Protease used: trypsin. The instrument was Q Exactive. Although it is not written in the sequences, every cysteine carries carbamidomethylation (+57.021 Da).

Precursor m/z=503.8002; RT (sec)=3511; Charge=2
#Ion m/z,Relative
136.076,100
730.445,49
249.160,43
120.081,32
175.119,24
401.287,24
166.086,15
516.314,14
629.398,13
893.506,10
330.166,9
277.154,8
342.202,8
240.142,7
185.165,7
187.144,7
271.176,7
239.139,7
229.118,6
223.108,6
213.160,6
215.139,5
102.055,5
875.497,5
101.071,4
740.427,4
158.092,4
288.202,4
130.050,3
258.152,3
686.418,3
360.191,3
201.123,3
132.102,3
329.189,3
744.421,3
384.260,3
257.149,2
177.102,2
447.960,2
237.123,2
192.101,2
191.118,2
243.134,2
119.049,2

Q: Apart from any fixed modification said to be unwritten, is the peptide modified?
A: No modification to report.

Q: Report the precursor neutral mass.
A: A neutral mass of 1005.586 Da follows from (m/z − 1.00728) × 2.

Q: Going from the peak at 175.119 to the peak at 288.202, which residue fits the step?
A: The observed gap, 113.083, agrees with the residue mass of leucine or isoleucine (L/I), 113.084.

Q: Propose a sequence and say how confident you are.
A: LYTLDLLR
Assignment confidence: 99%

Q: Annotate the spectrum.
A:
immonium Y: 136.076
y1-NH3: 158.092
y1: 175.119
int TL-CO: 187.144
int LD-CO: 201.123
int TL: 215.139
int LD: 229.118
a2: 249.160
y2-NH3: 271.176
b2: 277.154
y2: 288.202
int TLD: 330.166
int LDL: 342.202
b3-H2O: 360.191
y3-NH3: 384.260
y3: 401.287
y4: 516.314
y5: 629.398
y6: 730.445
y7-H2O: 875.497
y7: 893.506

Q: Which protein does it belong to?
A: Uracil phosphoribosyltransferase (upp, Q31MH4), residues 147 to 154.

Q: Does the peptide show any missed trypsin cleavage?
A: Missed cleavages: none.

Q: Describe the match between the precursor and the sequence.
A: m/z (calc) = 503.8002; error = 0.0 ppm.